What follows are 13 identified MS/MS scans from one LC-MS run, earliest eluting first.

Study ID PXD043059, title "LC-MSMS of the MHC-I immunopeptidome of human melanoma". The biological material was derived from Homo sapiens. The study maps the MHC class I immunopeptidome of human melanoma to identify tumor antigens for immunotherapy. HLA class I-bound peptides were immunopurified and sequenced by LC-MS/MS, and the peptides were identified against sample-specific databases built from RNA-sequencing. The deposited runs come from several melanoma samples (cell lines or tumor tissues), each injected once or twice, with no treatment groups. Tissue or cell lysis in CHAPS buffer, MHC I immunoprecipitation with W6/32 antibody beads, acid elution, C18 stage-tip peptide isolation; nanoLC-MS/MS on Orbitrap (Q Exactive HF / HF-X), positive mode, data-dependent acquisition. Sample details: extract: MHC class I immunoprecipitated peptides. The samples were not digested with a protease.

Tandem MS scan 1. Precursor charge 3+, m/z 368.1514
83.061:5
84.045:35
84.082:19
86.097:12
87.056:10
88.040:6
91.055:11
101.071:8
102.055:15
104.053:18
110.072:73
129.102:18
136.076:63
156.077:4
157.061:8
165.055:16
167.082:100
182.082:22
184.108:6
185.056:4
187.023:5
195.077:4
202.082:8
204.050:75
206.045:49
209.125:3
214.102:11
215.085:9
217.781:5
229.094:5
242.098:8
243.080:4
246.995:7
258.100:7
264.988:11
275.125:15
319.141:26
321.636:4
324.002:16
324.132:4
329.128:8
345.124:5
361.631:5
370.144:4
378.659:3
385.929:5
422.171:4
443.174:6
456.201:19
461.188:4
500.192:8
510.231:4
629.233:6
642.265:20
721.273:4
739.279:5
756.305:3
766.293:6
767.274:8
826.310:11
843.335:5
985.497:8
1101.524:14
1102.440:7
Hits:
  QMSNGEHHY [99%]
Calculated monoisotopic mass: 1101.4298 Da | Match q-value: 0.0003 | Species: Homo sapiens
What each peak is:
imm(E-H2O) 84.045
imm(N) 87.056
a1 101.071
imm(E) 102.055
imm(M) 104.053
imm(H) 110.072
imm(Y) 136.076
y1 182.082
b2-H2O 242.098
b2-NH3 243.080
y2 319.141
y5 2+ 321.636
int(GEH) 324.132
b3-H2O 329.128
y6-NH3 2+ 370.144
y6 2+ 378.659
y7 2+ 422.171
b4-H2O 443.174
y3 456.201
b4 461.188
b5-H2O 500.192
b6-H2O 629.233
y5 642.265
y6-NH3 739.279
y6 756.305
b7-H2O 766.293
b7-NH3 767.274
y7-NH3 826.310
y7 843.335
parent 1102.440

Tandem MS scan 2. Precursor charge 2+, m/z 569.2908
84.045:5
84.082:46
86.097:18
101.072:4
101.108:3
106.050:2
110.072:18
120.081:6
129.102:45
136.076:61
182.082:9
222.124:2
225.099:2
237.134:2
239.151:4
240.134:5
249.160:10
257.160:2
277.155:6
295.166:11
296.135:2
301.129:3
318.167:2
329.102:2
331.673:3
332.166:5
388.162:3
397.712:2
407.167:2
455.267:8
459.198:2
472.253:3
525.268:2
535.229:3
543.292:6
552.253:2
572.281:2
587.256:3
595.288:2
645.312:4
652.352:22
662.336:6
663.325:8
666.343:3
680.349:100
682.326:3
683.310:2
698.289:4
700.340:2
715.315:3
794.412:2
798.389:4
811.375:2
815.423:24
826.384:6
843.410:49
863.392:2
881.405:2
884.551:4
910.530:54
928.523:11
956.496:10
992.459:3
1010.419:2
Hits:
  KQQASHYLY [99%]
Calculated monoisotopic mass: 1136.5615 Da | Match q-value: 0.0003 | Species: Homo sapiens
What each peak is:
imm(Q-NH3) 84.045
imm(K-NH3) 84.082
imm(L/I) 86.097
imm(Q) 101.072
a1 101.108
imm(H) 110.072
imm(Y) 136.076
y1 182.082
int(SH) 225.099
b2-H2O 239.151
b2-NH3 240.134
b2 257.160
y2-H2O 277.155
y2 295.166
int(ASH) 296.135
int(HY) 301.129
b6-H2O 2+ 331.673
b6-NH3 2+ 332.166
int(SHY) 388.162
int(ASHY) 459.198
b5 543.292
y4 595.288
a6 652.352
b6-H2O 662.336
b6-NH3 663.325
b6 680.349
y5 682.326
b7-NH3 826.384
b7 843.410
y7 881.405
b8 956.496
y8-NH3 992.459

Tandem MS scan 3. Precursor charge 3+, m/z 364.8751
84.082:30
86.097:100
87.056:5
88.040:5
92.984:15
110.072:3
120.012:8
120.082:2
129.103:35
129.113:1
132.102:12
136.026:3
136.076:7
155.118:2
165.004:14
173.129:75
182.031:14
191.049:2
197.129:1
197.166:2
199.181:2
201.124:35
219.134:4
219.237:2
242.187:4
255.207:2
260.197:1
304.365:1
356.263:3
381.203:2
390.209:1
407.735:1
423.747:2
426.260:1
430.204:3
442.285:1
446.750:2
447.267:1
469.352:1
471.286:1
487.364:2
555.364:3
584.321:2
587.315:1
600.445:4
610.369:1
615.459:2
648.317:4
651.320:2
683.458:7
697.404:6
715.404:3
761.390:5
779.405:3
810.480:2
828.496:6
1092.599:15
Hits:
  SLLKRM(+15.99)ESL [98%]
Calculated monoisotopic mass: 1091.6009 Da | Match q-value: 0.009 | Species: Homo sapiens
What each peak is:
imm(K-NH3) 84.082
imm(L/I) 86.097
imm(R) 129.113
y1 132.102
a2 173.129
b2 201.124
y2 219.134
int(LK) 242.187
y6-H2O 2+ 381.203
y6 2+ 390.209
y7 2+ 446.750
y5-CH4SO 587.315
y5 651.320
y6 779.405
y7-CH4SO 828.496

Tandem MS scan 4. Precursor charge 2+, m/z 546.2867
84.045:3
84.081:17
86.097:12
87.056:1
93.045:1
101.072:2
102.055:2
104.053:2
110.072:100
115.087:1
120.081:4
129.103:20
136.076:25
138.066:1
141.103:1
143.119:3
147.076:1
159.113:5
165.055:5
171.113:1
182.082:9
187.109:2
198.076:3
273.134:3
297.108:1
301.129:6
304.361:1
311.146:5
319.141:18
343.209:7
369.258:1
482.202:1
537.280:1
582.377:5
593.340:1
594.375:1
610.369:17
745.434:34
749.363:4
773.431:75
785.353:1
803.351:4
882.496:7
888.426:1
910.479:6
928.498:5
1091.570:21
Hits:
  SVRPGLYHY [99%]
Calculated monoisotopic mass: 1090.5560 Da | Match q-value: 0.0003 | Species: Homo sapiens
What each peak is:
imm(L/I) 86.097
imm(H) 110.072
imm(Y) 136.076
int(GL-CO) 143.119
a2 159.113
int(GL) 171.113
y1 182.082
b2 187.109
y2-H2O 301.129
y2 319.141
b3 343.209
y3 482.202
parent-H2O 2+ 537.280
a6 582.377
b6-NH3 593.340
b6 610.369
a7 745.434
y6 749.363
b7 773.431
parent 1091.570

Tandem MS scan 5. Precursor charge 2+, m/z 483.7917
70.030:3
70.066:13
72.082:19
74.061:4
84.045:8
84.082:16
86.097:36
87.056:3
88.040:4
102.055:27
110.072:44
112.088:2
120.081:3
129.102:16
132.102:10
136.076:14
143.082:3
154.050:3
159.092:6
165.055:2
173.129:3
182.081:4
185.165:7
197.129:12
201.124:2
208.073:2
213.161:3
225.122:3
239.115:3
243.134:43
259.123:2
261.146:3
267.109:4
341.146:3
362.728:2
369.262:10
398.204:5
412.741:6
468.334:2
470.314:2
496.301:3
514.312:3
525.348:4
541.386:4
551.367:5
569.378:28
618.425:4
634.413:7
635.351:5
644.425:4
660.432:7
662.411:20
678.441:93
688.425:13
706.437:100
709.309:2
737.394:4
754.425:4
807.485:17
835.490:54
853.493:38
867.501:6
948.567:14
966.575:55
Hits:
  VLRVTHEL [99%]
Calculated monoisotopic mass: 965.5658 Da | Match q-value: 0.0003 | Species: Homo sapiens
What each peak is:
imm(V) 72.082
imm(T) 74.061
imm(E-H2O) 84.045
imm(L/I) 86.097
imm(E) 102.055
imm(H) 110.072
imm(R-NH3) 112.088
y1 132.102
int(VT-CO) 173.129
a2 185.165
int(VT) 201.124
b2 213.161
int(TH) 239.115
y2-H2O 243.134
y2 261.146
int(HE) 267.109
b3 369.262
y3 398.204
b4 468.334
int(LRVT) 470.314
a5 541.386
b5-H2O 551.367
b5 569.378
a6 678.441
b6-H2O 688.425
b6 706.437
y6-NH3 737.394
y6 754.425
a7 807.485
b7 835.490
y7 867.501
parent 966.575

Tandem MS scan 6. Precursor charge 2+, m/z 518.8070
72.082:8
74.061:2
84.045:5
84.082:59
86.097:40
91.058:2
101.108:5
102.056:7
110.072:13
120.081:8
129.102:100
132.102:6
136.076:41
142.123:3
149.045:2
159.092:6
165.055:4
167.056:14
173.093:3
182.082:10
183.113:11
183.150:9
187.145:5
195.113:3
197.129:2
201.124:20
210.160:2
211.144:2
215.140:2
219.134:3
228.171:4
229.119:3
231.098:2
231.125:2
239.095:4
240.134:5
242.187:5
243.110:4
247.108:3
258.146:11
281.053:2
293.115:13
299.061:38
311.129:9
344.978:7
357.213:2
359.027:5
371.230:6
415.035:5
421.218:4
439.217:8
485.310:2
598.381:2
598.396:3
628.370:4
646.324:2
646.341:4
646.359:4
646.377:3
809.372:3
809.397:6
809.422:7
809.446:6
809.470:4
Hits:
  KVSGLIKEY [99%]
Calculated monoisotopic mass: 1035.5964 Da | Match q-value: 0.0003 | Species: Homo sapiens
What each peak is:
imm(V) 72.082
imm(E-H2O) 84.045
imm(K-NH3) 84.082
imm(L/I) 86.097
a1 101.108
imm(E) 102.056
imm(Y) 136.076
y1 182.082
b2-H2O 210.160
b2-NH3 211.144
b2 228.171
int(SGL-H2O) 240.134
int(SGL) 258.146
y2-H2O 293.115
y2 311.129
int(VSGL) 357.213
int(IKE) 371.230
y3 439.217
b5 485.310
b6 598.396
y7 809.446

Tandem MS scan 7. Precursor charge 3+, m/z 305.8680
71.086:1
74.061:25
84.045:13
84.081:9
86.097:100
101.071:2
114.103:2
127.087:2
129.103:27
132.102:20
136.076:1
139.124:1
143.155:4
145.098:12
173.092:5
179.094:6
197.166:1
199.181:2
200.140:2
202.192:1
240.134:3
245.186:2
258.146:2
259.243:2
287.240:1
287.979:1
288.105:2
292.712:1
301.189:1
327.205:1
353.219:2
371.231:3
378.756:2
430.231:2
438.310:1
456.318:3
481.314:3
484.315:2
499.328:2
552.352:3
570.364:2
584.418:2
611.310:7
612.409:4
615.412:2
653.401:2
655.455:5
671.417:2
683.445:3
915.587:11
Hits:
  TAKEKLLL [99%]
Calculated monoisotopic mass: 914.5801 Da | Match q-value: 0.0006 | Species: Homo sapiens
What each peak is:
a1 74.061
imm(E-H2O) 84.045
imm(K-NH3) 84.081
imm(L/I) 86.097
y1 132.102
a2 145.098
b2 173.092
int(AK) 200.140
int(KE-H2O) 240.134
y2 245.186
int(KE) 258.146
b3 301.189
b6-H2O 2+ 327.205
int(EKL-H2O) 353.219
int(EKL) 371.231
b4 430.231
int(EKLL) 484.315
int(KEKL) 499.328
y5 615.412
b6-H2O 653.401
b6 671.417
parent 915.587

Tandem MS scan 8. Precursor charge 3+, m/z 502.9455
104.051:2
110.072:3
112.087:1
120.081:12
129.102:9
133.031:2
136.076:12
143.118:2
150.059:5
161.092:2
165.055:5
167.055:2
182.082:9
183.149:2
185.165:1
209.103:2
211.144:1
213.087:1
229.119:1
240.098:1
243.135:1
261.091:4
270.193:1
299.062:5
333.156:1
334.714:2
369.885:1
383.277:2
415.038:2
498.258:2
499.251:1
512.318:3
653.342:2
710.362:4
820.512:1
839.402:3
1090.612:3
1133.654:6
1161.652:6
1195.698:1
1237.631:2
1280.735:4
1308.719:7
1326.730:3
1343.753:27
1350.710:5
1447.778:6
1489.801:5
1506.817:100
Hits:
  RILEREGPRAFY [99%]
Calculated monoisotopic mass: 1505.8103 Da | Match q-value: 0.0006 | Species: Homo sapiens
What each peak is:
imm(R-NH3) 112.087
imm(F) 120.081
imm(Y) 136.076
y1 182.082
b2 270.193
b5 2+ 334.714
b3 383.277
y8 2+ 498.258
b4 512.318
y5 653.342
y6 710.362
y7 839.402
b9-NH3 1090.612
b10-NH3 1161.652
y10 1237.631
b11-NH3 1308.719
y11 1350.710
parent 1506.817

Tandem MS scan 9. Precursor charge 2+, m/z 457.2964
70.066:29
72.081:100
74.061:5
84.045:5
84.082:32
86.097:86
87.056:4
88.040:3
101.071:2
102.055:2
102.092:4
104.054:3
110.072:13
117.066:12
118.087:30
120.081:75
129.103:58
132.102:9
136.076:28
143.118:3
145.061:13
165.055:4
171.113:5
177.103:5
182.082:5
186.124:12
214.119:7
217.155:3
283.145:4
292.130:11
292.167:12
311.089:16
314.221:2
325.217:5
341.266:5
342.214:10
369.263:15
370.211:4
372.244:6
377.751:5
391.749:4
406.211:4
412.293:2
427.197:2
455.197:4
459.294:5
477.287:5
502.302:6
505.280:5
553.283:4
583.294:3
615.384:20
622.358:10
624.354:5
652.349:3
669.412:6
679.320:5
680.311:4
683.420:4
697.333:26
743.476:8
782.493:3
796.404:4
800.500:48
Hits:
  LGKIRDVL [99%]
Calculated monoisotopic mass: 912.5757 Da | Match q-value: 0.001 | Species: Homo sapiens
What each peak is:
imm(V) 72.081
imm(K-NH3) 84.082
imm(L/I) 86.097
imm(D) 88.040
y1 132.102
a2 143.118
b2 171.113
b6 2+ 342.214
y6 2+ 372.244
b7 2+ 391.749
b4 412.293
y4 502.302
y5 615.384
b6 683.420
y6 743.476
b7 782.493
y7 800.500
Apparently also in the isolation window: SGFYKNVV (2+), giving y1 118.087, b2 145.061, y2 217.155, b3 292.130, b4 455.197, y4 459.294, y5 622.358, b6 697.333, b7 796.404

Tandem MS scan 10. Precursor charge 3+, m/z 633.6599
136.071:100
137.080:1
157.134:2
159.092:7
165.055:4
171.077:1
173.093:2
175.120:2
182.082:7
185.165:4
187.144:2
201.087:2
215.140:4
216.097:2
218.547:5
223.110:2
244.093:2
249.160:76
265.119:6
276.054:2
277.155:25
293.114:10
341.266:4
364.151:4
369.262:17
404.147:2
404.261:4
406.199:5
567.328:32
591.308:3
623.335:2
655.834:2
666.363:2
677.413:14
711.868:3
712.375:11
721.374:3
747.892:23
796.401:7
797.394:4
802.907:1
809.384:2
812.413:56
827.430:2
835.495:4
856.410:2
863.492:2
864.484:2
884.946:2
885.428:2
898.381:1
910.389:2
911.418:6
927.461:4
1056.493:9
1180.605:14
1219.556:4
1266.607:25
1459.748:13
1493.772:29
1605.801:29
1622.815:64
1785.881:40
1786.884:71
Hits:
  IYEALELRDNDKTRY [99%]
Calculated monoisotopic mass: 1897.9534 Da | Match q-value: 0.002 | Species: Homo sapiens
What each peak is:
int(EA-CO) 173.093
y1 182.082
int(EA) 201.087
a2 249.160
int(YE-CO) 265.119
b2 277.155
int(YE) 293.114
int(YEA) 364.151
b3 406.199
y4 567.328
y11 2+ 711.868
y6 796.401
y13-H2O 2+ 802.907
y7 911.418
y9 1180.605
y12 1493.772
y13-NH3 1605.801
y13 1622.815
y14 1785.881
y14 M+1 1786.884

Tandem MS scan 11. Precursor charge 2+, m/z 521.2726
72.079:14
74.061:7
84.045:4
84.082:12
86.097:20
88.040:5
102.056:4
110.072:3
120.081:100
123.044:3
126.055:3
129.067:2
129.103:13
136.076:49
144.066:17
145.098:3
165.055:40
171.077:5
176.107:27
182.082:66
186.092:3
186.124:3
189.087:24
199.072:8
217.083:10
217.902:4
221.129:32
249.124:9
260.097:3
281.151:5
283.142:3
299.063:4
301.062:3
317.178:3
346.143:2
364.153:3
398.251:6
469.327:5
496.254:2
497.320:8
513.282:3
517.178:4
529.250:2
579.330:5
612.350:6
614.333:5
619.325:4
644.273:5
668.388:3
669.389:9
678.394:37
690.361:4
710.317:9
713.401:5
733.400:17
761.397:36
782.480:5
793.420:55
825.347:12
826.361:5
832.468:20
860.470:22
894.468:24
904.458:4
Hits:
  FTDVRAAVY [99%]
Calculated monoisotopic mass: 1040.5291 Da | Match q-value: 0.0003 | Species: Homo sapiens
What each peak is:
imm(V) 72.079
imm(T) 74.061
imm(D) 88.040
imm(F) 120.081
imm(Y) 136.076
y1 182.082
int(TD-CO) 189.087
int(TD-H2O) 199.072
int(TD) 217.083
a2 221.129
b2 249.124
y2 281.151
b3-H2O 346.143
b3 364.153
int(VRAA) 398.251
y5 579.330
b5 619.325
y6 678.394
b6 690.361
a7 733.400
b7 761.397
y7 793.420
a8 832.468
b8 860.470
y8 894.468

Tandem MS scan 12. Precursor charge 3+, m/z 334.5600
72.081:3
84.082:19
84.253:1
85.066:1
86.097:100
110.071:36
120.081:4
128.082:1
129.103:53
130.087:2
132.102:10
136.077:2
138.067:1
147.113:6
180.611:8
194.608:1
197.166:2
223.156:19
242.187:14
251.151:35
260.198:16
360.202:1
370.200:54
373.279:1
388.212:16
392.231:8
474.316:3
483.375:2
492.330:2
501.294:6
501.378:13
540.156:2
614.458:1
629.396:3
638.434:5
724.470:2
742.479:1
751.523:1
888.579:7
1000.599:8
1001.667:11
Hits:
  HLHIKIKL [99%]
Calculated monoisotopic mass: 1000.6546 Da | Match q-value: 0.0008 | Species: Homo sapiens
What each peak is:
imm(K-NH3) 84.082
imm(L/I) 86.097
imm(H) 110.071
y1 132.102
b3 2+ 194.608
a2 223.156
y2-H2O 242.187
b2 251.151
y2 260.198
b3-H2O 370.200
y3 373.279
b3 388.212
int(LHIK) 492.330
b4 501.294
y4 501.378
y5 614.458
b5 629.396
b6-H2O 724.470
b6 742.479
y6 751.523
parent 1001.667

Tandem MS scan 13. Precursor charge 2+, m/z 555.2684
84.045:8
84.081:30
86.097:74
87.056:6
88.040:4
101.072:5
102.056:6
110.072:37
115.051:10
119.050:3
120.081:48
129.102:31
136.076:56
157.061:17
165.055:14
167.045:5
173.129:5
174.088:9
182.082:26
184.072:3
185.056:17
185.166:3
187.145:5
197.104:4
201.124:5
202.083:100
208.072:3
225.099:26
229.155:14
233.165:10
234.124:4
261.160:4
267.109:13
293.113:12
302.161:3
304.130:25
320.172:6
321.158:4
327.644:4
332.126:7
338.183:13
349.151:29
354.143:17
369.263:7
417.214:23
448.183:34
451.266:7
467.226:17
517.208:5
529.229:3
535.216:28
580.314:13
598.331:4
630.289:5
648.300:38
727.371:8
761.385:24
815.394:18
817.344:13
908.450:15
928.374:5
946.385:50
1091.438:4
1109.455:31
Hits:
  SNFLLSHEY [99%]
Calculated monoisotopic mass: 1108.5189 Da | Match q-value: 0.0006 | Species: Homo sapiens
What each peak is:
imm(E-H2O) 84.045
imm(L/I) 86.097
imm(N) 87.056
imm(E) 102.056
imm(H) 110.072
imm(F) 120.081
imm(Y) 136.076
int(LS-CO) 173.129
a2 174.088
y1 182.082
b2-H2O 184.072
b2-NH3 185.056
int(SH-CO) 197.104
int(LS) 201.124
b2 202.083
int(SH) 225.099
int(FL-CO) 233.165
int(FL) 261.160
int(HE) 267.109
y2-H2O 293.113
int(LSH-H2O) 320.172
a3 321.158
b3-NH3 332.126
int(LSH) 338.183
b3 349.151
int(SHE) 354.143
y3 448.183
int(LLSH) 451.266
int(LSHE) 467.226
y4-H2O 517.208
y4 535.216
y5-H2O 630.289
y5 648.300
y6 761.385
y7 908.450